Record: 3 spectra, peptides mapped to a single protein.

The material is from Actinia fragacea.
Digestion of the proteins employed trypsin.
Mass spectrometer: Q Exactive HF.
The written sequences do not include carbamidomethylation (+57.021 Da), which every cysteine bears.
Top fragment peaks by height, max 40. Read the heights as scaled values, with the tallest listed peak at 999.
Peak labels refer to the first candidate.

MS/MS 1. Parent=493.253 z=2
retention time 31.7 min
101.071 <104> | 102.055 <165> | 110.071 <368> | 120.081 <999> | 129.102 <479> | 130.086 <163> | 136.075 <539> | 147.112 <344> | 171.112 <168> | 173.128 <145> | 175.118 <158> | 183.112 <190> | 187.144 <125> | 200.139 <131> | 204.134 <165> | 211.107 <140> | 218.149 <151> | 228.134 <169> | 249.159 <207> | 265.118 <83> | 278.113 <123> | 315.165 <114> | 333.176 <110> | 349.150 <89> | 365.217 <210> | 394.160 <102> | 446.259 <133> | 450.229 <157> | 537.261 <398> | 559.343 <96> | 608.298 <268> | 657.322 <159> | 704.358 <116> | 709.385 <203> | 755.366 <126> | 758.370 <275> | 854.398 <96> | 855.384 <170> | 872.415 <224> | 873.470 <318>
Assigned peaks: y1 +K = 147.112, y2 +A = 218.149, y3 +F = 365.217, y5 +YE = 657.322, y6 +T = 758.370, y7 +N = 872.415, b2 +LN = 228.134, y1-H2O = 129.102, y1-NH3 = 130.086, y7-H2O = 854.398, y7-NH3 = 855.384, b2-NH3 = 211.107, a2 = 200.139, internal TY = 265.118, internal TYE = 394.160, immonium E = 102.055, immonium F = 120.081, immonium Y = 136.075
Call: LNTYEFAK (99%)

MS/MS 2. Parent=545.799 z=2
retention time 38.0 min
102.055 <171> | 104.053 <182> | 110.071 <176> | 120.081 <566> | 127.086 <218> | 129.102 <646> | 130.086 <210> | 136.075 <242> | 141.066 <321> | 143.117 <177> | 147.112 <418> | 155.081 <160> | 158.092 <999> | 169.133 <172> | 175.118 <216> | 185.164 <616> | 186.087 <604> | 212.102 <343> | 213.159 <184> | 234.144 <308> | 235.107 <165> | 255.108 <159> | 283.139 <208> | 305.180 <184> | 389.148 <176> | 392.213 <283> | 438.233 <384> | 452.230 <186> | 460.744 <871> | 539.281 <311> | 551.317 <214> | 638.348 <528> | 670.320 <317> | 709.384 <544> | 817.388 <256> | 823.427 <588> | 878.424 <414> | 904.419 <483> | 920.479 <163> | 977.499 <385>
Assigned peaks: y1 +K = 147.112, y2 +S = 234.144, y4 +GF = 438.233, y5 +I = 551.317, y6 +S = 638.348, y7 +A = 709.384, y8 +N = 823.427, y9 +P = 920.479, y9(2+) = 460.744, y10 +G = 977.499, y1-H2O = 129.102, y1-NH3 = 130.086, y9-NH3(2+) = 452.230, a2 = 143.117, internal GP-CO = 127.086, internal GP = 155.081, internal NA-CO = 158.092, internal NA = 186.087, internal PN = 212.102, internal FS = 235.107, internal PNA = 283.139, immonium F = 120.081
Call: LGPNASIGFSK (99%)

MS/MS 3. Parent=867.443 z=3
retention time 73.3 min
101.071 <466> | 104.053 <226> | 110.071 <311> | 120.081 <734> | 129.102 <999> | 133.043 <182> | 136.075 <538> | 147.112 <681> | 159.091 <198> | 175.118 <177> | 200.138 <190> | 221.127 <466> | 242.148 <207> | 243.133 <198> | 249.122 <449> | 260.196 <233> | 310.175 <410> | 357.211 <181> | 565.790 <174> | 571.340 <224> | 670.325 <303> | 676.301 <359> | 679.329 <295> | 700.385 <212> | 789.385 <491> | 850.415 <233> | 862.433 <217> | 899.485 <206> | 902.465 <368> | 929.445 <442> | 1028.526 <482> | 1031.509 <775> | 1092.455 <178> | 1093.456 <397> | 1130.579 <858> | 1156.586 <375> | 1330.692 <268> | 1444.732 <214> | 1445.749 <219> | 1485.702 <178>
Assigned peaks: y1 +K = 147.112, y2 +Y = 310.175, y5 +NHD = 676.301, y6 +L = 789.385, y7 +I = 902.465, y8 +E = 1031.509, y9 +V = 1130.579, y9(2+) = 565.790, y11 +SL = 1330.692, y12 +N = 1444.732, b3 +KVE = 357.211, b5 +TI = 571.340, b6 +E = 700.385, b8 +DN = 929.445, b9 +V = 1028.526, b10 +Q = 1156.586, b12(2+) +NS = 679.329, y1-H2O = 129.102, b12-H2O(2+) = 670.325, internal IE = 243.133, immonium Q = 101.071, immonium H = 110.071, immonium Y = 136.075
Call: KVETIEDNVQNSLVEILNHDYK (99%)

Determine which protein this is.
phenylalanine--tRNA ligase (LOC116287962, A0A6P8HDA5, Actinia tenebrosa).

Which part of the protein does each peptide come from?
LNTYEFAK (23-30), LGPNASIGFSK (99-109), KVETIEDNVQNSLVEILNHDYK (131-152).

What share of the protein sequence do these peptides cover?
Covered: 41 of 502 residues = 8%.